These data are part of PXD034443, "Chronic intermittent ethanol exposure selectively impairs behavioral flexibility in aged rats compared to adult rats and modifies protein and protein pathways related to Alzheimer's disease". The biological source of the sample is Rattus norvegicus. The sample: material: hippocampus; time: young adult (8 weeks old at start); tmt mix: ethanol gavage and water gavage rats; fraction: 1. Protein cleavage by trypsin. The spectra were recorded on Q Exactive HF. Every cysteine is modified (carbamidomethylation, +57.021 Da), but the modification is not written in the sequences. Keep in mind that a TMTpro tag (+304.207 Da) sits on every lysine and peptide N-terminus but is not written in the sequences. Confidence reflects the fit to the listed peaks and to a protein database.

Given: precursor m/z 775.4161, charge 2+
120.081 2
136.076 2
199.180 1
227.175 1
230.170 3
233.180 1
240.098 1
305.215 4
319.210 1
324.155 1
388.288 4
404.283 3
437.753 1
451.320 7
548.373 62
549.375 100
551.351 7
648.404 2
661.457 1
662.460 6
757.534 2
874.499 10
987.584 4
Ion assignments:
b1+ +V	404.28
b2+ +F	551.35
b3+ +P	648.40
b5+ +PE	874.50
b6+ +I	987.58
immonium F	120.08
intact tag	305.22
Best hit: VFPPEIVEQMG
Probability: 85%
Alternatives: none of these, 15%
Formula: C65[13C]7H113N13[15N]2O20S | Calculated monoisotopic mass: 1548.8183 Da | Share of listed intensity explained: 14% | Source protein: Vesicle-fusing ATPase (Nsf, Q9QUL6) | Organism: Rattus norvegicus | Termini: one end was not made by the enzyme | Residues whose order the peaks leave open: P4-E5, V7-G11